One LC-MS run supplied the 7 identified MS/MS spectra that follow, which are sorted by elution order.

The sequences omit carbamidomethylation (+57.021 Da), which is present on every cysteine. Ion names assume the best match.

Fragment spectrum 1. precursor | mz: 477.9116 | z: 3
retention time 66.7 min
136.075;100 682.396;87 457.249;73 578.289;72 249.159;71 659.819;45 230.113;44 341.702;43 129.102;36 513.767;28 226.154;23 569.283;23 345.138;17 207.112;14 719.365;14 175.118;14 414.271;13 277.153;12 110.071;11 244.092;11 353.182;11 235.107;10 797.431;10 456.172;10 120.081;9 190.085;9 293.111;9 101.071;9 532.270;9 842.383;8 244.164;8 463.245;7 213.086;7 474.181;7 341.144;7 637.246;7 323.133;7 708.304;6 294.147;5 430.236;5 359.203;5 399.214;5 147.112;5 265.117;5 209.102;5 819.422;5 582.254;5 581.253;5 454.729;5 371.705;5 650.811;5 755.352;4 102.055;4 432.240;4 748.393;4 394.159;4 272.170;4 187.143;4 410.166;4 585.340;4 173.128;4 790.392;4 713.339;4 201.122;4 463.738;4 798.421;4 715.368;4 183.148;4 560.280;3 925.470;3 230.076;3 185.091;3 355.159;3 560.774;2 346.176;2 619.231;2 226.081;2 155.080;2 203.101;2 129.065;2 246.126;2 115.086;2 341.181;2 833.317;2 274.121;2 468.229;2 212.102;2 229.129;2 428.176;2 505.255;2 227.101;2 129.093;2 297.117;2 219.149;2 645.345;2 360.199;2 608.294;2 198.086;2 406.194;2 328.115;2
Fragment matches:
mz,ion
101.071,imm. Q
102.055,imm. E
136.075,imm. Y
155.080,int PG
175.118,y1
185.091,int DP-CO
212.102,int TQ-H2O
213.086,int DP
226.154,int PK
229.129,y4 2+
230.113,int TQ
244.092,int QD
249.159,a2
265.117,int YE-CO
277.153,b2
293.111,int YE
341.144,int QDP
341.181,int DPK
341.702,y6 2+
345.138,int TQD
360.199,y3
394.159,int YET
399.214,y7 2+
406.194,b3
454.729,y8-NH3 2+
457.249,y4
463.245,y8 2+
474.181,int ETQD
505.255,y9-NH3 2+
513.767,y9 2+
569.283,y10-H2O 2+
578.289,y10 2+
585.340,y5
650.811,y11-H2O 2+
659.819,y11 2+
682.396,y6
Peptide: LYETQDPKPGQR
Est. probability: 99%
Precursor error: -1.7 ppm
Backbone bonds with an ion: 10 of 11
Observed mass: 1430.713 Da

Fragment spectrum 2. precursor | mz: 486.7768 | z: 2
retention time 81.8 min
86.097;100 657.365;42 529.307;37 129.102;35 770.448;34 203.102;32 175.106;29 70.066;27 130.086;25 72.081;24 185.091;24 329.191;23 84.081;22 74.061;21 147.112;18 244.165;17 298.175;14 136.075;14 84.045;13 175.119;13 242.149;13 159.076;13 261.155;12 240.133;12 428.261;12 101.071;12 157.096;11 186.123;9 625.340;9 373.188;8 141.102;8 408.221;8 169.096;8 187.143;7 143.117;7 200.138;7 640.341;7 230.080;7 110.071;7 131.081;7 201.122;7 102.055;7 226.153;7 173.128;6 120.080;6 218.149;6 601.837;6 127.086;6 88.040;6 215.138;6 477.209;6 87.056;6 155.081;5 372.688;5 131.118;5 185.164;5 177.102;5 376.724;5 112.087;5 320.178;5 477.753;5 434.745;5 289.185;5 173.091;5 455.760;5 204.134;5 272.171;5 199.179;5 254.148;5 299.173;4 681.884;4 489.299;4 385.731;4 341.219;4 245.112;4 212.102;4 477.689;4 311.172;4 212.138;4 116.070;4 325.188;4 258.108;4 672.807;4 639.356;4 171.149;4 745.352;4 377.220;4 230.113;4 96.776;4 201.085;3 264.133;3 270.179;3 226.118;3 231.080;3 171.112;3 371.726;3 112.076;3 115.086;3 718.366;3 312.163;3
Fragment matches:
mz,ion
70.066,imm. P
72.081,imm. V
74.061,a1
84.045,imm. Q-NH3
86.097,imm. L/I
101.071,imm. Q
112.087,imm. R-NH3
127.086,int GP-CO
129.102,int VG-CO
155.081,int GP
157.096,int VG
173.128,int TV-CO
175.106,a2
175.119,y1
185.091,b2-H2O
187.143,int TI-CO
201.122,int TV
203.102,b2
212.102,int QT-H2O
215.138,int TI
230.113,int QT
242.149,int IQ
254.148,int VGP
272.171,y2
298.175,b3-H2O
312.163,y3-NH3
320.178,y6-H2O 2+
329.191,y3
376.724,y7-H2O 2+
377.220,y7-NH3 2+
385.731,y7 2+
428.261,y4
529.307,y5
639.356,y6-H2O
640.341,y6-NH3
657.365,y6
770.448,y7
Peptide: TTIQTVGPR
Est. probability: 99%
Precursor error: -1.0 ppm
Backbone bonds with an ion: 7 of 8
Observed mass: 971.539 Da

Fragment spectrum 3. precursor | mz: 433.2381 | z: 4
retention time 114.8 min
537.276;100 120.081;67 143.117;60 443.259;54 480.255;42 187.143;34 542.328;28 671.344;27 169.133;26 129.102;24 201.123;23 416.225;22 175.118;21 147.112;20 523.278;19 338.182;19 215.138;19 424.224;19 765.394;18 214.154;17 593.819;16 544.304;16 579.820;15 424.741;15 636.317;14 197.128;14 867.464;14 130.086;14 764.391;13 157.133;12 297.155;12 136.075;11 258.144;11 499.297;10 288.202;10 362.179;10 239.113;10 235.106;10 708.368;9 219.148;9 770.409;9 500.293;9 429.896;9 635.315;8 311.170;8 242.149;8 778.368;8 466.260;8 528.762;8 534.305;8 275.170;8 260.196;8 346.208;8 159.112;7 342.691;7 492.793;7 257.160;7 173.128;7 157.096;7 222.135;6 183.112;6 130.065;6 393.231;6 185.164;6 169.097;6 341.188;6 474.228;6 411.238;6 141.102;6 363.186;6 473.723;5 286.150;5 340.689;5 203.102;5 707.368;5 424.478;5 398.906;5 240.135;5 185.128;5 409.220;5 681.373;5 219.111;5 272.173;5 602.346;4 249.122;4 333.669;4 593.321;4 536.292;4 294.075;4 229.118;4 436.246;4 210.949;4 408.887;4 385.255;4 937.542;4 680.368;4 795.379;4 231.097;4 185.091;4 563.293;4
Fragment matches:
mz,ion
120.081,imm. F
129.102,y1-H2O
130.086,y1-NH3
147.112,y1
222.135,y4 2+
257.160,y2-H2O
258.144,y2-NH3
275.170,y2
286.150,b4 2+
297.155,int PAQ
342.691,b5 2+
346.208,y3
416.225,b6 2+
429.896,b10 3+
443.259,y4
480.255,b7 2+
528.762,b8-NH3 2+
537.276,b8 2+
544.304,y5
593.819,b9 2+
Peptide: RREEIFQNLTPAQK
Est. probability: 99%
Precursor error: -2.2 ppm
Backbone bonds with an ion: 10 of 13
Observed mass: 1728.923 Da

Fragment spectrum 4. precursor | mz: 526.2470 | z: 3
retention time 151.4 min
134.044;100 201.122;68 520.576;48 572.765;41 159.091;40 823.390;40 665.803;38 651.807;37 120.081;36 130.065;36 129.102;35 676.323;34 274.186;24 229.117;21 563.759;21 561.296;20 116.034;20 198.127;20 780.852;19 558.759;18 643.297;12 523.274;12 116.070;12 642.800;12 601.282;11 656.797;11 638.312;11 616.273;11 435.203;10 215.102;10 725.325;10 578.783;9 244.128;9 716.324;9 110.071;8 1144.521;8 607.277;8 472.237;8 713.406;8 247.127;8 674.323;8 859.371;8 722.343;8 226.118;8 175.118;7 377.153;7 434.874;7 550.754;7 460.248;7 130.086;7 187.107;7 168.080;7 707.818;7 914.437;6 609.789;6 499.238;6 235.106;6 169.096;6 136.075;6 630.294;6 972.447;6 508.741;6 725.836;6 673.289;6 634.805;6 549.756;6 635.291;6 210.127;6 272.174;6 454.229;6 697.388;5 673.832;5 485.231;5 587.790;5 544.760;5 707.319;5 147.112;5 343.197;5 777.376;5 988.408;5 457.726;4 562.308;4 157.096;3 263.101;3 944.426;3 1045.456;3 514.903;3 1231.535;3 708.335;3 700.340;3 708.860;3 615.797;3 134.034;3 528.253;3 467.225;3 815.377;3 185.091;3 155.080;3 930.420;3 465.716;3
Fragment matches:
mz,ion
110.071,imm. H
116.034,y1-H2O
120.081,imm. F
134.044,y1
159.091,imm. W
187.107,a2
215.102,b2
229.117,y2-H2O
247.127,y2
343.197,b3
454.229,b4-H2O
457.726,b8 2+
472.237,b4
499.238,b9-H2O 2+
520.576,precursor-NH3 3+
563.759,b10-H2O 2+
572.765,b10 2+
656.797,b11-H2O 2+
665.803,b11 2+
722.343,b12 2+
777.376,b7
914.437,b8
1144.521,b10
Peptide: VDKEGTFHTEWLD
Est. probability: 99%
Precursor error: -0.9 ppm
Backbone bonds with an ion: 8 of 12
Observed mass: 1575.719 Da

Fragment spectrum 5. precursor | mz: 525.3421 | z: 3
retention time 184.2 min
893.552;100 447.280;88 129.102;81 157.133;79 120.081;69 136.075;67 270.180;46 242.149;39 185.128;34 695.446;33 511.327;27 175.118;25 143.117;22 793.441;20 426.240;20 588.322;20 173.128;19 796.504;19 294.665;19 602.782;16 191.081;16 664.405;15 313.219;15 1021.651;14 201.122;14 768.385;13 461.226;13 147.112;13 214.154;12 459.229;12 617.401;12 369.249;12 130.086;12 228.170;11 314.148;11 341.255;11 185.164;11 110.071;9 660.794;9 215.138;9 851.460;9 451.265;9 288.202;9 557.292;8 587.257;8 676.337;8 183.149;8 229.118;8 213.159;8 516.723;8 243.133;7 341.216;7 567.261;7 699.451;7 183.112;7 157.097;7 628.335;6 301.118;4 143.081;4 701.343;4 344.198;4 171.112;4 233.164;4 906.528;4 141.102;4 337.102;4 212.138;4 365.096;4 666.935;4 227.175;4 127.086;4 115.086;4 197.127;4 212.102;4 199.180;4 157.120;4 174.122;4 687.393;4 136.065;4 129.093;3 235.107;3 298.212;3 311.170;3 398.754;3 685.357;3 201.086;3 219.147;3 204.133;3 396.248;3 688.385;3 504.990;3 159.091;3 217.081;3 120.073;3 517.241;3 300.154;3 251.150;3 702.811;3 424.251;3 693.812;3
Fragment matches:
mz,ion
157.133,a2
175.118,y1
185.128,b2
214.154,a3
242.149,b3
270.180,int LGV
288.202,y2
313.219,a4
341.216,b4
341.255,int LVK
369.249,int GVLV
398.754,y8 2+
447.280,y9 2+
511.327,y10 2+
617.401,y12 2+
666.935,y13 2+
695.446,y14 2+
699.451,y7
796.504,y8
893.552,y9
1021.651,y10
Peptide: ALGVLVKPPGAGLLIR
Est. probability: 99%
Precursor error: -2.2 ppm
Backbone bonds with an ion: 9 of 15
Observed mass: 1573.004 Da

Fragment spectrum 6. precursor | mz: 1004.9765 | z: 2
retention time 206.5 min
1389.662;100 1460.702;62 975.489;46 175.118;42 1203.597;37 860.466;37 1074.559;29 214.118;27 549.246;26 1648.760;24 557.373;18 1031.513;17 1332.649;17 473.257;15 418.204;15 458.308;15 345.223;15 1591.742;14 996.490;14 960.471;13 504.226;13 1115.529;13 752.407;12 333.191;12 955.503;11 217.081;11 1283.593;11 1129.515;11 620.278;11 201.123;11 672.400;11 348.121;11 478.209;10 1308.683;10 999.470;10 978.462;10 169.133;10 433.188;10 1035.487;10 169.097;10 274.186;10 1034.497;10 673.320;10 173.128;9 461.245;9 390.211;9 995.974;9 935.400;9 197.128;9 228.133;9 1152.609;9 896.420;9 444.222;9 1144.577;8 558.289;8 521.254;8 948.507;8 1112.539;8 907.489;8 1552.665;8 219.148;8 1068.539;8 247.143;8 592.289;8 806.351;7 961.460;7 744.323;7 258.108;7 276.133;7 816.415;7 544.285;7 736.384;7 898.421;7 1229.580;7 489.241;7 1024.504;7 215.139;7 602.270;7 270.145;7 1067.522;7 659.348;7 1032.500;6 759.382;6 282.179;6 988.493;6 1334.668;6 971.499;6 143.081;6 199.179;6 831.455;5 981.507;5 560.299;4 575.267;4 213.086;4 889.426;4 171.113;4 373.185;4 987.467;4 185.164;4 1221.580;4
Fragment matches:
mz,ion
143.081,b2
171.113,int AV
175.118,y1
214.118,b3
258.108,int AGE
274.186,y2
276.133,int AFG
345.223,y3
390.211,a5
418.204,b5
458.308,y4
521.254,a6
549.246,b6
557.373,y5
592.289,a7
602.270,b7-H2O
620.278,b7
672.400,y6
806.351,b9
860.466,y8
898.421,y17 2+
935.400,b10
975.489,y9
995.974,precursor-H2O 2+
1074.559,y10
1203.597,y11
1332.649,y12
1389.662,y13
1460.702,y14
1591.742,y15
1648.760,y16
Peptide: AAAFGMAGEEVDGMDVLAVR
Est. probability: 99%
Precursor error: -0.5 ppm
Backbone bonds with an ion: 17 of 19
Observed mass: 2007.938 Da

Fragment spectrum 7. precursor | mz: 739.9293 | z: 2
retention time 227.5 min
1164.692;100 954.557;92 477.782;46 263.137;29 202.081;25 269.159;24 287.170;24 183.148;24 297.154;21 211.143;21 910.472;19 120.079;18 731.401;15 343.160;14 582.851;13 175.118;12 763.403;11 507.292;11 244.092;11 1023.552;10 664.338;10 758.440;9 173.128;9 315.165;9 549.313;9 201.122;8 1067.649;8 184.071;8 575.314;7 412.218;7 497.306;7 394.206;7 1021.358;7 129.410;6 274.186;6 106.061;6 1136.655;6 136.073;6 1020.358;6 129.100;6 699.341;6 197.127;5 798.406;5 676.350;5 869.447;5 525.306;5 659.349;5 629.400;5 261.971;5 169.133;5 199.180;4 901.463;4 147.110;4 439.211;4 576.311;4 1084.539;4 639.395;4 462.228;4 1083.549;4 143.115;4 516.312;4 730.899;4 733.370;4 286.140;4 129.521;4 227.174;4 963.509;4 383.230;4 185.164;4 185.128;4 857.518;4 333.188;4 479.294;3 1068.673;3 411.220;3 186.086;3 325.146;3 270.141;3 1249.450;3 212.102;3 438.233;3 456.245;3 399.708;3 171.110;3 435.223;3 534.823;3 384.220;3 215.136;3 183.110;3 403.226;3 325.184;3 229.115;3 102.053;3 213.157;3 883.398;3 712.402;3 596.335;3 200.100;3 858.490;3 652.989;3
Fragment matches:
mz,ion
102.053,imm. E
169.133,int PV-CO
173.128,int SL-CO
175.118,y1
183.148,int LP-CO
184.071,b3-H2O
197.127,int PV
199.180,int IL-CO
201.122,int SL
202.081,b3
211.143,int LP
227.174,int IL
274.186,y2
287.170,a4
297.154,b4-H2O
315.165,b4
384.220,a5
394.206,b5-H2O
403.226,y3
412.218,b5
477.782,y8 2+
497.306,a6
507.292,b6-H2O
516.312,y4
525.306,b6
582.851,y10 2+
629.400,y5
639.395,y11 2+
758.440,y6
857.518,y7
954.557,y8
1067.649,y9
1164.692,y10
Peptide: GGSLPLPVEILEVR
Est. probability: 99%
Precursor error: -4.3 ppm
Backbone bonds with an ion: 11 of 13
Observed mass: 1477.844 Da

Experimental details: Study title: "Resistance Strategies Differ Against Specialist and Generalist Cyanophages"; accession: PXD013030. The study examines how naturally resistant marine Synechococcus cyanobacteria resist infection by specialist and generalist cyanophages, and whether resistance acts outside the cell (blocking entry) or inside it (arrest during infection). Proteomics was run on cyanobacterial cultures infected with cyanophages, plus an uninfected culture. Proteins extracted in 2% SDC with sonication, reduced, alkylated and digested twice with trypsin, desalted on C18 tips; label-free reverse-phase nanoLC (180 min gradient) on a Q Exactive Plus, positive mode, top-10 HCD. Sample conditions: organism: Synechococcus; treatment: cyanophage infection. enzyme=trypsin. The fragments were produced by HCD.